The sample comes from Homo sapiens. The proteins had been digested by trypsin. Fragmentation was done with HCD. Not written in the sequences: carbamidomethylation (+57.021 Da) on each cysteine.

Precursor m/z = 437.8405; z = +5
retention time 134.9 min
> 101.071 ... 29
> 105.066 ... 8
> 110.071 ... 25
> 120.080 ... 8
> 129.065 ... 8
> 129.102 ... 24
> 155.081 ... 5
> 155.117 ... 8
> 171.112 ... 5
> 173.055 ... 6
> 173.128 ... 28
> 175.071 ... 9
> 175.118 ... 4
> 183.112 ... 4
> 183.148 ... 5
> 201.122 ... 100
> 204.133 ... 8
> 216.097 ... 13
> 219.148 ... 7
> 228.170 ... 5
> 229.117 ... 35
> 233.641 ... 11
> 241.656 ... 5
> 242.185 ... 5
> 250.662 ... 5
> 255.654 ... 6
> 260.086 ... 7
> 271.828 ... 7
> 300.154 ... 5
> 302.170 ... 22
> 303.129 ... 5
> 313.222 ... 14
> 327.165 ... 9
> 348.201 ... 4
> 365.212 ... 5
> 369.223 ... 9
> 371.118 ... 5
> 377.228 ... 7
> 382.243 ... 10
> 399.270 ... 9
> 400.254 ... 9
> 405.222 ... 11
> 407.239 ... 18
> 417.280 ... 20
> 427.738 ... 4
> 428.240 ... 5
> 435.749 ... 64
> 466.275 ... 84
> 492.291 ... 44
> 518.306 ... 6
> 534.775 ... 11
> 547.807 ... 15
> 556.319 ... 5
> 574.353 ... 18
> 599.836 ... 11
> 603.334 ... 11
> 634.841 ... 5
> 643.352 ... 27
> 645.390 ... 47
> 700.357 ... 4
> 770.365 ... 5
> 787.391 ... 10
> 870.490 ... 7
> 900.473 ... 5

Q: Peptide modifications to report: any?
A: The answer is no.

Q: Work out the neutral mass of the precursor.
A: It comes to 2184.166 Da, via (m/z − 1.00728) × 5.

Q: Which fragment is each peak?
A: {"y1": 175.118, "y3": 369.223, "y4": 466.275, "y4^2+": 233.641, "y5": 603.334, "y5^2+": 302.170, "y7^2+": 407.239, "y7^3+": 271.828, "y8": 870.490, "y8^2+": 435.749, "y9^2+": 492.291, "y10^2+": 556.319, "y11^2+": 599.836, "y12^2+": 643.352, "b2": 242.185, "b3": 313.222, "b4": 400.254, "b7": 700.357, "b8": 787.391, "b9": 900.473, "y10-17^2+": 547.807, "y12-17^2+": 634.841, "b4-18": 382.243, "b5-18^2+": 255.654, "b8-17": 770.365, "int. GP": 155.081, "int. LG": 171.112, "int. GD": 173.055, "int. SI-28": 173.128, "int. SS": 175.071, "int. SI-18": 183.112, "int. SI": 201.122, "int. SQ": 216.097, "int. GDS": 260.086, "int. SSQ": 303.129, "int. PIH": 348.201, "int. GPIH": 405.222, "imm. Q": 101.071, "imm. H": 110.071}

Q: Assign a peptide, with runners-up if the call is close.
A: KLASQGDSISSQLGPIHPPPR
Confidence: almost certain